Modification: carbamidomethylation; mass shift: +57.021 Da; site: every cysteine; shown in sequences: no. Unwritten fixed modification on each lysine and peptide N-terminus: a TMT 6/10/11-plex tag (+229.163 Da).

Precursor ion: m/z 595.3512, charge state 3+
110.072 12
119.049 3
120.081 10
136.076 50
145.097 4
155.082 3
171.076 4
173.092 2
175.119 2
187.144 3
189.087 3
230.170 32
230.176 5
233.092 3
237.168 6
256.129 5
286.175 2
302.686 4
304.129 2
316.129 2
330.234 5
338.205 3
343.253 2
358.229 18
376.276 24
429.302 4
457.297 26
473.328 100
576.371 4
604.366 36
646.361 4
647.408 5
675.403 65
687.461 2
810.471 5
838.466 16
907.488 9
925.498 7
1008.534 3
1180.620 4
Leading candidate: QVFAYSTATIPK (confidence 0.99)
Chemical formula: C78[13C]8H136N16[15N]2O22
Theoretical neutral mass: 1783.0286 Da
Mass error: +1.8 ppm
Share of listed intensity explained: 90%
Bonds covered: 9 of 11
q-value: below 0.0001
Stretches of unproven order: T7-A8, T9-I10
Fragment assignments: 120.081 -> immonium F, 136.076 -> immonium Y, 145.097 -> TA-CO internal, 155.082 -> TA-H2O internal, 171.076 -> ST-H2O internal, 173.092 -> TA internal, 189.087 -> ST internal, 230.170 -> whole tag, 237.168 -> y2++, 286.175 -> ATI internal, 330.234 -> a1, 358.229 -> b1, 376.276 -> y1, 429.302 -> a2, 457.297 -> b2, 473.328 -> y2, 576.371 -> a3, 604.366 -> b3, 647.408 -> a4, 675.403 -> b4, 687.461 -> y4, 810.471 -> a5, 838.466 -> b5, 907.488 -> b6-H2O, 925.498 -> b6, 1008.534 -> b7-H2O, 1180.620 -> b9-H2O

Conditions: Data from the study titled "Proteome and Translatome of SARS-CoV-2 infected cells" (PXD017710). The sample was prepared from Homo sapiens. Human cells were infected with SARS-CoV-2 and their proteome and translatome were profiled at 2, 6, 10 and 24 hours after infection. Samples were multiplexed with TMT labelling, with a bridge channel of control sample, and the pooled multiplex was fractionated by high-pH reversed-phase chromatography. The sample: run type: fraction series; material: cells; fraction: 7. Proteolysis: trypsin. Fragment spectra were generated by HCD and measured on Q Exactive HF.